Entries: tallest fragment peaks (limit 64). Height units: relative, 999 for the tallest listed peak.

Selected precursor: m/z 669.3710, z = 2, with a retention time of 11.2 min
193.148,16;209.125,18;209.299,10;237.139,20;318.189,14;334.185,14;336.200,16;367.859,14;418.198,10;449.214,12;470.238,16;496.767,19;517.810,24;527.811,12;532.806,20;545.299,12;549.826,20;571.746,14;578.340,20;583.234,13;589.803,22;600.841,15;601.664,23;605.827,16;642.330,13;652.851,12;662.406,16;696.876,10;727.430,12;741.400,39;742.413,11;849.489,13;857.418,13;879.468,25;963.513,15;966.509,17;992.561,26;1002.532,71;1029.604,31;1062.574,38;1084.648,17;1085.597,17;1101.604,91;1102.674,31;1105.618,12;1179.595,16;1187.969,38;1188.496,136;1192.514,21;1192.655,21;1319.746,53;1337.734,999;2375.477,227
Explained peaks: 1002.532 y8, 1101.604 y9 +V, 600.841 y10 2+ +V, 237.139 b2 +HV, 336.200 b3 +V, 578.340 b5 +GK[Carbamidomethyl], 741.400 b6 +Y, 1062.574 b9 +HLA, 318.189 b3-H2O, 1337.734 prec
First choice: HVVGK[Carbamidomethyl]YHLAEK - 40% / something unlisted - 60%

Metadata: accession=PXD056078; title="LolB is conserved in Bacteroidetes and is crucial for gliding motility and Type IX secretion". Source species: Flavobacterium johnsoniae. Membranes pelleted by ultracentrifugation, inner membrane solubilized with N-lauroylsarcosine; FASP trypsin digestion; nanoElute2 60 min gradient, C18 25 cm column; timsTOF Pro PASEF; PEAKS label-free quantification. The proteins were cleaved with trypsin. MS instrument: timsTOF Pro.